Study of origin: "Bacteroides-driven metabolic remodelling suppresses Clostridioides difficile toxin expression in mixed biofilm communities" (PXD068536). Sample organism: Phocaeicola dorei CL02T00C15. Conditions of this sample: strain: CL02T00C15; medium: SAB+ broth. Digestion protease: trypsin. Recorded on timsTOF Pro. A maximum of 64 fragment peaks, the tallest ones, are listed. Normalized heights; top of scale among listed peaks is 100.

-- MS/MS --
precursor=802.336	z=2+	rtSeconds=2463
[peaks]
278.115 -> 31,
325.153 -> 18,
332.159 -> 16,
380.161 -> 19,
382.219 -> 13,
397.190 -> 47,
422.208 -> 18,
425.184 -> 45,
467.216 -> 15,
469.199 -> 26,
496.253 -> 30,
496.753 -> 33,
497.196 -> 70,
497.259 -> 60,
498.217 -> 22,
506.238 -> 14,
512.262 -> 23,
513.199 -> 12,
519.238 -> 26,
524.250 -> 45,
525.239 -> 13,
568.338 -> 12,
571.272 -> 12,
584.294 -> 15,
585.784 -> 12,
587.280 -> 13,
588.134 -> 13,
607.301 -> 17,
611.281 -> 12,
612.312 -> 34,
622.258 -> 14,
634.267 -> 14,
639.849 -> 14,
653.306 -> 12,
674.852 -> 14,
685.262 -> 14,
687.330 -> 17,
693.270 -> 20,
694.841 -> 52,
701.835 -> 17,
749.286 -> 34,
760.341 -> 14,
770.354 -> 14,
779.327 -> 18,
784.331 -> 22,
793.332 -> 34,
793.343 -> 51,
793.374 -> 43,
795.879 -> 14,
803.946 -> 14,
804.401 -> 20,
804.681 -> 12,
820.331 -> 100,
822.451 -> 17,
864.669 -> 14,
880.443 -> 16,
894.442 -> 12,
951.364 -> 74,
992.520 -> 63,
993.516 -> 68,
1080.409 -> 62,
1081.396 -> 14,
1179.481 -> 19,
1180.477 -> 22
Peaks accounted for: y5 (519.24), y6 (634.27), y7 (749.29), y8 (820.33), y9 (951.36), y10 (1080.41), y11 (1179.48), b3 (278.12), b4 (425.18), b5 (524.25), b6 (653.31), b7 (784.33), b5-H2O (506.24), a5 (496.25), precursor-H2O++ (793.33), y11 iso1 (1180.48)
Proposed peptides:
1) GYGFVEMADDEAGDK	99%
Elemental formula: C68H98N16O27S
Bond coverage: 8 of 14
Measured neutral mass: 1602.657 Da